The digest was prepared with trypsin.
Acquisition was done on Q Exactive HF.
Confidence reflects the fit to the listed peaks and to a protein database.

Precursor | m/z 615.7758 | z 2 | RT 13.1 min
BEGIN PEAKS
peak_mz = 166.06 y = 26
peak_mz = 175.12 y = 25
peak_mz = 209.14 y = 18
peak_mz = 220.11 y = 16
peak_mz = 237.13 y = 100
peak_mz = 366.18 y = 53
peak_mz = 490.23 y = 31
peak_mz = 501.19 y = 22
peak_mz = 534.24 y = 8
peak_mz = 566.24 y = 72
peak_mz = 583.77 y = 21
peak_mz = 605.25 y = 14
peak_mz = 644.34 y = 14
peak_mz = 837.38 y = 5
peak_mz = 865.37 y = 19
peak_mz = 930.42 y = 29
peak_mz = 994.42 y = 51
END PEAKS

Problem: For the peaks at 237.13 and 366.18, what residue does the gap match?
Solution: The gap is 129.05, which matches glutamate (E), residue mass 129.04.

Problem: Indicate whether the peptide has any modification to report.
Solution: The answer is yes: oxidation on M5.

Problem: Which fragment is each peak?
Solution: 237.13 = b2, 566.24 = y9^2, 366.18 = b3, 994.42 = y8, 490.23 = y4, 930.42 = y8-64, 175.12 = y1, 583.77 = prec-64^2, 865.37 = y7, 209.14 = a2, 605.25 = y5, 534.24 = y9-64^2

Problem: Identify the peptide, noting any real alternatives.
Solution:
#1 VHEIM[Oxidation]DEEGR (99%)

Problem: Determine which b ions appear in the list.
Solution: b2 and b3.

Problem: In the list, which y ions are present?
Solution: y1, y4, y5, y7, y8 and y9.

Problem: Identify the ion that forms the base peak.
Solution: What appears at m/z 237.13 is b2, namely the first 2 residues (VH), charge 1+.